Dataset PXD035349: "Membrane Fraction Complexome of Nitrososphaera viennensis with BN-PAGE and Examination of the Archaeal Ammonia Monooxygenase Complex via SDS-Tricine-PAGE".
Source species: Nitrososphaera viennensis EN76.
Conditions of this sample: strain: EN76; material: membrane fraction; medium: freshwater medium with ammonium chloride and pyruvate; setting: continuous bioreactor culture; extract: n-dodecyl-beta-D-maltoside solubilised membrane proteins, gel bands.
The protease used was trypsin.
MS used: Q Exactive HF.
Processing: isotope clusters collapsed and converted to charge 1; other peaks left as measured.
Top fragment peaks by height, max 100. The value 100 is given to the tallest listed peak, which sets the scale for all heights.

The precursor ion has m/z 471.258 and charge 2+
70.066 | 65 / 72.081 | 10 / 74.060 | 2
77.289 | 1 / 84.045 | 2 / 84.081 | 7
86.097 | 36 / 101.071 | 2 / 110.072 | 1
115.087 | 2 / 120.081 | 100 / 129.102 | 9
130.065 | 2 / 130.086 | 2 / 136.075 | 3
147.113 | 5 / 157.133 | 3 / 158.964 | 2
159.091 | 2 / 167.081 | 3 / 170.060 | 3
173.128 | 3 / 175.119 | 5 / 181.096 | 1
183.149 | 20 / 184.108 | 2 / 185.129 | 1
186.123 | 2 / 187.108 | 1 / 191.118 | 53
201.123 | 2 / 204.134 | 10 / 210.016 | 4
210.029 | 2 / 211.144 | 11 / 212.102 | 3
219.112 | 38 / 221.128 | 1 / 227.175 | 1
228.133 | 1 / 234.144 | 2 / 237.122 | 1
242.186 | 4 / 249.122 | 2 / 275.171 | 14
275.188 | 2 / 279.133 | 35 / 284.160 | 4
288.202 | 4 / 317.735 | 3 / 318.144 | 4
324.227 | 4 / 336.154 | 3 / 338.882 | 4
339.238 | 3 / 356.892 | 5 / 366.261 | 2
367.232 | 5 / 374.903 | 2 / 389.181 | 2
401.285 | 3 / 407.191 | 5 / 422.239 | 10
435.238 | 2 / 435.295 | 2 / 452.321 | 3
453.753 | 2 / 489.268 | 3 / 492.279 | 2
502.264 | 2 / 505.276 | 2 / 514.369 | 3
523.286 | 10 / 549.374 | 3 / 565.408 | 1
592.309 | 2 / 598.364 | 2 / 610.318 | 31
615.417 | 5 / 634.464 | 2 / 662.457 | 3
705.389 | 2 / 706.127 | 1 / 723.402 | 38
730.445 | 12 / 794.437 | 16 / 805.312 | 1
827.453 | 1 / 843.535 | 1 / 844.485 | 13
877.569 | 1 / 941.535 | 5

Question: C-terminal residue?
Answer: Lysine (K).

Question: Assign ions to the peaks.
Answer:
ion	m/z
immonium T	74.060
immonium K-NH3	84.081
immonium L/I	86.097
immonium F	120.081
y1-H2O	129.102
y1-NH3	130.086
y1	147.113
AL-CO internal	157.133
LS-CO internal	173.128
AL internal	185.129
y2-H2O	186.123
y2-NH3	187.108
a2	191.118
LS internal	201.123
y2	204.134
b2	219.112
TF-CO internal	221.128
TF internal	249.122
y3	275.171
STF-H2O internal	318.144
STF internal	336.154
STFA internal	407.191
y4	422.239
b5-H2O	502.264
y5-H2O	505.276
y5	523.286
y6-H2O	592.309
y6	610.318
y7-H2O	705.389
y7	723.402
y8	794.437

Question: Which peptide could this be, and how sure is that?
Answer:
1. FALSTFAGK 0.99

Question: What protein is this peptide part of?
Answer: DedA family protein (NVIE_003220, A0A060HG02), residues 130 to 138.

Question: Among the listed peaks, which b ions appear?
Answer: b2.

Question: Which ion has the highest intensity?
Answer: The signal at m/z 120.081 corresponds to immonium F, namely the immonium ion of phenylalanine.